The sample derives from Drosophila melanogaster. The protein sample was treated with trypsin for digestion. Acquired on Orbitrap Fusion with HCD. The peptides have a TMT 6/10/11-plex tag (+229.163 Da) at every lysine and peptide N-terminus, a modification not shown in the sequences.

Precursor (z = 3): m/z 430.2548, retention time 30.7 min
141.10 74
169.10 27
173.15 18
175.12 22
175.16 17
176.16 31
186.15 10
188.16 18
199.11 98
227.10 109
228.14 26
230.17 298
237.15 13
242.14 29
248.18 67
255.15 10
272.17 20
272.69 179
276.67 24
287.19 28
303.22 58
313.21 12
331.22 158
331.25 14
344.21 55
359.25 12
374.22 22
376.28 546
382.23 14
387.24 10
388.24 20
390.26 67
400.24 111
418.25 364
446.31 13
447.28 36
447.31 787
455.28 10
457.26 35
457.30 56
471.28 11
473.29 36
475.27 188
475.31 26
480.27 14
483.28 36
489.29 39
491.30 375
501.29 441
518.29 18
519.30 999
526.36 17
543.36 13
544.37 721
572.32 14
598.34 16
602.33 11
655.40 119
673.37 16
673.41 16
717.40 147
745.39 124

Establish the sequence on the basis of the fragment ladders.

The precursor ion (m/z 430.2548, charge 3+) has a neutral mass of 1287.743 Da.

Beginning at water plus a proton (19.018), read the y ions from the C-terminus:
y1 376.28: +357.26 = K(+229.16)
y2 447.31: +71.03 = A
y3 544.37: +97.06 = P
y4 673.41: +129.04 = E
Interval from the last y ion to the full peptide (MH+): 615.34 = a gap of unknown composition

In the b series, reading runs from the N-terminus and begins at a proton (1.007):
b1 331.22: +330.21 = T with the terminal +229.16
b2 418.25: +87.03 = S
b3 519.30: +101.05 = T
b5 745.39: +226.09 = possibly E + P (order not shown)
Delta (MH+ - H2O - last b): 525.35 = a gap of unknown composition

Given the precursor mass, the b ion at 519.30 and the y ion at 673.41 break bonds that are 97.05 apart: P

The peptide that matches is TSTPEPAK, with a calculated mass of 1287.744 Da.

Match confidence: confident
Fragment assignments:
- internal PA-CO, 141.10
- internal PA, 169.10
- internal TP, 199.11
- internal PE, 227.10
- whole tag, 230.17
- y3 2+, 272.69
- a1, 303.22
- b1, 331.22
- y1-NH3, 359.25
- y1, 376.28
- a2, 390.26
- b2-H2O, 400.24
- b2, 418.25
- y2, 447.31
- a3, 491.30
- b3-H2O, 501.29
- b3, 519.30
- y3-H2O, 526.36
- y3, 544.37
- b4-H2O, 598.34
- y4-H2O, 655.40
- y4, 673.41
- a5, 717.40
- b5, 745.39